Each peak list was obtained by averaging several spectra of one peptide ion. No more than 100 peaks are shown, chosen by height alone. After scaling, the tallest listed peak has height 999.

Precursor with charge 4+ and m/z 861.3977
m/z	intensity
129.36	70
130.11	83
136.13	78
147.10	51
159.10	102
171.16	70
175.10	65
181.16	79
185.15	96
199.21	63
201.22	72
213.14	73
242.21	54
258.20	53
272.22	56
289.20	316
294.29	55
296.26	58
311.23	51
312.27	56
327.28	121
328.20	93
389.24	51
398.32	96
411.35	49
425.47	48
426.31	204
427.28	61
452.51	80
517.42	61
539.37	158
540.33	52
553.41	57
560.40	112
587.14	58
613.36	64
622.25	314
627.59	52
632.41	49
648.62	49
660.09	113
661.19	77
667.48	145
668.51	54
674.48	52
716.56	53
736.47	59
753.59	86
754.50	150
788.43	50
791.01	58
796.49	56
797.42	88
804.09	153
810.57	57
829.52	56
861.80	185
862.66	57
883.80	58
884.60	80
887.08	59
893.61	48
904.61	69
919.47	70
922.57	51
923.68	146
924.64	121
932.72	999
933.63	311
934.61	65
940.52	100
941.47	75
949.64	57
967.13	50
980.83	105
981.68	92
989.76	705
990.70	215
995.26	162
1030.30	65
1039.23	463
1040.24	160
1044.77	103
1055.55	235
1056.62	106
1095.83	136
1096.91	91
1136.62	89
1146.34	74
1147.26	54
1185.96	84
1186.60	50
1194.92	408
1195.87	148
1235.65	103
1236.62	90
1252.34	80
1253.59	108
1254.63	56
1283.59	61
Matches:
* DPGGVLQSWDPTLVNPC[Carbamidomethyl]TWFHVTC[Carbamidomethyl]DRDNR | 98%
PTMs: carbamidomethylation on C17 and carbamidomethylation on C24; Theoretical neutral mass: 3441.5619 Da
Assignments: y14++ at 932.72 | y15++ at 989.76 | y16++ at 1039.23 | y19++ at 1194.92 | y2 at 289.20 | y14+++ at 622.25 | b10 at 1055.55 | b5 at 426.31 | b6 at 539.37 | y12++ at 804.09 | b8 at 754.50 | b7 at 667.48 | y17++ at 1095.83 | b4 at 327.28 | y15+++ at 660.09 | y4 at 560.40 | b12 at 1253.59 | b10 iso1 at 1056.62 | b12-H2O at 1235.65 | imm(W) at 159.10 | b9 at 940.52 | a2 at 185.15 | a5 at 398.32 | y11++ at 753.59 | y20++ at 1252.34 | b9 iso1 at 941.47 | y18++ at 1146.34 | b2 at 213.14 | b5 iso1 at 427.28 | b8-H2O at 736.47 | y2-NH3 at 272.22 | b12 iso1 at 1254.63 | b7 iso1 at 668.51 | a3 at 242.21 | b6 iso1 at 540.33 | b9-H2O at 922.57

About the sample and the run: Sample organism: Zea mays. How were the ions fragmented? By HCD. Expect fragment mass errors of up to 0.5 m/z.